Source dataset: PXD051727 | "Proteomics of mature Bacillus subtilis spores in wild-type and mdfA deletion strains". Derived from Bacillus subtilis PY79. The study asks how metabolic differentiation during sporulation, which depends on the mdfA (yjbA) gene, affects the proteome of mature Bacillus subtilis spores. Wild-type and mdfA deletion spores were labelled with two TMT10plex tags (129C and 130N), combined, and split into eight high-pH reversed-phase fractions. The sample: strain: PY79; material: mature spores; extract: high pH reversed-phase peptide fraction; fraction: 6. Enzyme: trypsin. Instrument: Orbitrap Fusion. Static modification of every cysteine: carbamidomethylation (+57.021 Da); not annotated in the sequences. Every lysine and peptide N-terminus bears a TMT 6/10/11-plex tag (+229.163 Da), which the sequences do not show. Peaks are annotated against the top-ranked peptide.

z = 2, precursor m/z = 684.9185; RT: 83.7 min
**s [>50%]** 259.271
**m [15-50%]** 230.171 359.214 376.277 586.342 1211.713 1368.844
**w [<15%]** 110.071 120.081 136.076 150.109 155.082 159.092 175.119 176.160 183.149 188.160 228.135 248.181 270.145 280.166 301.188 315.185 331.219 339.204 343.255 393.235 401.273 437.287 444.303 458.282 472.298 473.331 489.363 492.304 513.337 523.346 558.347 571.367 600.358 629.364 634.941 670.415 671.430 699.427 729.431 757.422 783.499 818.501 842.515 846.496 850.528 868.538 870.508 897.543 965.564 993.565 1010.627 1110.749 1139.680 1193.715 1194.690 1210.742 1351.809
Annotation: 376.28 [y1 +K], 523.35 [y2 +F], 670.42 [y3 +F], 783.50 [y4 +I], 897.54 [y5 +N], 1010.63 [y6 +I], 359.21 [b1 +E], 472.30 [b2 +I], 586.34 [b3 +N], 699.43 [b4 +I], 846.50 [b5 +F], 993.57 [b6 +F], 331.22 [a1], 444.30 [a2], 558.35 [a3], 671.43 [a4], 818.50 [a5], 965.56 [a6], 120.08 [imm F], 230.17 [whole tag]
Assignment: EINIFFK
P(correct): 0.99
Error: +0.4 ppm
Cleavages seen: 6 of 6
Stretches of unproven order: none